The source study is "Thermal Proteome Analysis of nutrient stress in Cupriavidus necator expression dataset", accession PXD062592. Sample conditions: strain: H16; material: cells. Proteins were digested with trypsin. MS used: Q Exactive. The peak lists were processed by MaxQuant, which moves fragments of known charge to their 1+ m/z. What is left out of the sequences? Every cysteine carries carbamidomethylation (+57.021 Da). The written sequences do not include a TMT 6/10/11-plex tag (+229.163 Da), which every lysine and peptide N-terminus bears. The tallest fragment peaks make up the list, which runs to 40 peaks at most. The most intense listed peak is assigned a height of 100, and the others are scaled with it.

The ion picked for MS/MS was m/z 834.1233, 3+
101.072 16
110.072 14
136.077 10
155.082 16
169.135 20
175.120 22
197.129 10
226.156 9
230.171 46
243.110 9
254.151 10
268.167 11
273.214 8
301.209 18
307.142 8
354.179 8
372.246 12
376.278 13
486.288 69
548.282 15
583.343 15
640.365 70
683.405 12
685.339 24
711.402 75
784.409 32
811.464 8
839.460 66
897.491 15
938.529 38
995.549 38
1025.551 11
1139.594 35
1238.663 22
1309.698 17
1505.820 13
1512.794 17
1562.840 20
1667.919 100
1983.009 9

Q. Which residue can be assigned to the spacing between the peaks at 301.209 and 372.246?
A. The two peaks differ by 71.037; this matches alanine (A), residue mass 71.037.

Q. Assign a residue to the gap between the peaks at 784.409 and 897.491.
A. The spacing of 113.082 matches leucine or isoleucine (L/I), whose residue mass is 113.084.

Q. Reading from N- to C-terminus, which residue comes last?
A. Arginine (R)

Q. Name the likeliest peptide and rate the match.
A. AANPGAQVGPVAVNQIVHTSNAR - very strong

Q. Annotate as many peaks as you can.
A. 101.07 Q immonium; 110.07 H immonium; 155.08 internal PG; 169.14 internal PV-CO; 175.12 y1; 197.13 internal PV; 230.17 whole tag; 243.11 internal NQ; 254.15 internal VGP; 268.17 internal PVA; 273.21 a1; 301.21 b1; 354.18 internal PGAQ; 372.25 b2; 486.29 b3; 548.28 y5; 583.34 b4; 640.37 b5; 683.41 a6; 685.34 y6; 711.40 b6; 784.41 y7; 811.46 a7; 839.46 b7; 897.49 y8; 938.53 b8; 995.55 b9; 1025.55 y9; 1139.59 y10; 1238.66 y11; 1309.70 y12; 1505.82 y14; 1562.84 y15

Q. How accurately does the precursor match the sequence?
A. From the calculated m/z, 834.1242, an error of -1.1 ppm follows.

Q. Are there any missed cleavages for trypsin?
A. Zero missed sites.